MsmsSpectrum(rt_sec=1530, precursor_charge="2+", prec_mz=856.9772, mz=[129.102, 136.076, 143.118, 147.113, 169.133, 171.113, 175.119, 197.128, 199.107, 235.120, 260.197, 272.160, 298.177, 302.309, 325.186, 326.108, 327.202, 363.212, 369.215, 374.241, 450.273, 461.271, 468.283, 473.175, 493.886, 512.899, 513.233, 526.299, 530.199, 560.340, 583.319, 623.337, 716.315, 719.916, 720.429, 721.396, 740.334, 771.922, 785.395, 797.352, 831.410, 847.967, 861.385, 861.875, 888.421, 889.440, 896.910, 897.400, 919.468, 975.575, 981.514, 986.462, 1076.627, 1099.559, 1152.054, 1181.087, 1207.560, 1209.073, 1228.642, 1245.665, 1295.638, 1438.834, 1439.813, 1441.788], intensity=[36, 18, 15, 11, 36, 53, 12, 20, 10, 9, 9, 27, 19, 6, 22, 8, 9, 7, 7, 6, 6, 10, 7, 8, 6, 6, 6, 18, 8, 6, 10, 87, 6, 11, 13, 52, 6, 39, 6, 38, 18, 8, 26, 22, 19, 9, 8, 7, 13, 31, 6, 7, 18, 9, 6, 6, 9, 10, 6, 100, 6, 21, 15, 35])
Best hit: AVTPVPTKTEEVSNLK
Match confidence: 99%
Modifications: none
Formula: C75H129N19O26
Monoisotopic mass: 1711.9356 Da
Backbone bonds with an ion: 10 of 15
Protein match: La-related protein 1 (LARP1, Q6PKG0)
Position in protein: 524-539
Taxon: Homo sapiens
Observed mass: 1711.940 Da
Peaks accounted for: {"129.10": "y1-H2O", "143.12": "a2", "147.11": "y1", "169.13": "internal PV-CO", "171.11": "b2", "197.13": "internal PV", "199.11": "internal TP", "260.20": "y2", "272.16": "b3", "298.18": "internal VTP", "327.20": "internal PTK", "369.22": "b4", "374.24": "y3", "450.27": "b5-H2O", "461.27": "y4", "468.28": "b5", "560.34": "y5", "623.34": "y11++", "721.40": "y13++", "771.92": "y14++", "847.97": "precursor-H2O++", "919.47": "y8", "1228.64": "y11-NH3", "1245.67": "y11", "1441.79": "y13"}

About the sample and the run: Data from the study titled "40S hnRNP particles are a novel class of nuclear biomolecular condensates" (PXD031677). The biological source of the sample is Homo sapiens. Protein cleavage by trypsin.